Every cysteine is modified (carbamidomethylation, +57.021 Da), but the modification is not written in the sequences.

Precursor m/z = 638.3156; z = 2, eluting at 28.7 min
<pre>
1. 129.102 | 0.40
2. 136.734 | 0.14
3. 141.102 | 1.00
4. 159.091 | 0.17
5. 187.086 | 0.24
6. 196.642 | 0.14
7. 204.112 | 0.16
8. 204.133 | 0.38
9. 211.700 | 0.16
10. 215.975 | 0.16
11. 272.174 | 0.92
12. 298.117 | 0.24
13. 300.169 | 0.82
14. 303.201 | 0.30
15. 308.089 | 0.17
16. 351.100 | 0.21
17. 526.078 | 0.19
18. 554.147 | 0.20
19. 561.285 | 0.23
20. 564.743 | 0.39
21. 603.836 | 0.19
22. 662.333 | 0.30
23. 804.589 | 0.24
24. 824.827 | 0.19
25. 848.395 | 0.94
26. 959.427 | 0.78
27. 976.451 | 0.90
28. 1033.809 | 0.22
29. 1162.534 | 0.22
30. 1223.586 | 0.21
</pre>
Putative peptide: IWQDATEEVGK, probability 99%
Calculated monoisotopic mass: 1274.6143 Da
Share of listed intensity explained: 59%
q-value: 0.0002
Protein: DNA-directed RNA polymerase subunit beta' (rpoC, A0QS66)
Order not shown by the fragments: D4-A5, G10-K11
Peak labels: 204.133: y2 | 303.201: y3 | 561.285: y5 | 662.333: y6 | 848.395: y8 | 976.451: y9 | 1162.534: y10 | 300.169: b2 | 129.102: y1-H2O | 959.427: y9-NH3 | 272.174: a2 | 159.091: imm. W

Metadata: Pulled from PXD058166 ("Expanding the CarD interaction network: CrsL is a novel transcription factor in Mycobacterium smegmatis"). Sample origin: Mycolicibacterium smegmatis. Sample details: material: cells; genotype: ApeB-FLAG; treatment: anhydrotetracycline induction; dose: 10 ng/mL anhydrotetracycline; time: stationary phase (24 h); medium: Middlebrook 7H9 with 0.2% glycerol and 0.05% Tween 80; extract: anti-FLAG immunoprecipitation eluate. The peptides result from digestion with trypsin. Instrument: Orbitrap Fusion Lumos (fragmentation by HCD).